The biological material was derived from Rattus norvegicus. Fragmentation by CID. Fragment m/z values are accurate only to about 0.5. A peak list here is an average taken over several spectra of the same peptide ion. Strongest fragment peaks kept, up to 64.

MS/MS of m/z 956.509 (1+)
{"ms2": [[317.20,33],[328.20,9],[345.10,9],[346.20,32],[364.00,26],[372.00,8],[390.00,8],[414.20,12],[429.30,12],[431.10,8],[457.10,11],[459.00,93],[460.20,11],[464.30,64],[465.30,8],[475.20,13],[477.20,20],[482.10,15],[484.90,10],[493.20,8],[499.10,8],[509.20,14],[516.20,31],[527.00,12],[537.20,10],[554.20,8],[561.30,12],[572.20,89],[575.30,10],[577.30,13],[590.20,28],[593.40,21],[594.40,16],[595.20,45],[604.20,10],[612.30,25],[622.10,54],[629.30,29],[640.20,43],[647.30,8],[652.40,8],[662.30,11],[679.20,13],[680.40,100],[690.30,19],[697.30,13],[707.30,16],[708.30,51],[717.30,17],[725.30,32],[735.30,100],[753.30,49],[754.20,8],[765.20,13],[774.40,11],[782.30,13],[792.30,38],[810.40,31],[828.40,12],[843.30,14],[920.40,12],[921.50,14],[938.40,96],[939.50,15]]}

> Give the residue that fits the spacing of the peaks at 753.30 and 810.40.
Peak-to-peak difference 57.10; matches glycine (G), residue mass 57.02.

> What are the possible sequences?
1) LYSEFLGK (very high)

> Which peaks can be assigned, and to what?
317.20 y(3)
346.20 b(3)-H2O
464.30 y(4)
465.30 y(4) M+1
475.20 b(4)-H2O
493.20 b(4)
575.30 y(5)-H2O
593.40 y(5)
612.30 a(5)
622.10 b(5)-H2O
640.20 b(5)
662.30 y(6)-H2O
680.40 y(6)
725.30 a(6)
735.30 b(6)-H2O
753.30 b(6)
754.20 b(6) M+1
782.30 a(7)
792.30 b(7)-H2O
810.40 b(7)
843.30 y(7)
938.40 parent-H2O

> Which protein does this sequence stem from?
Glutathione S-transferase Mu 2 (Gstm2, P08010), residues 137 to 144 (other genes whose proteins hold it: 2).

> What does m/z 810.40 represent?
The signal at m/z 810.40 corresponds to b(7), namely the first 7 residues (LYSEFLG), charge 1+.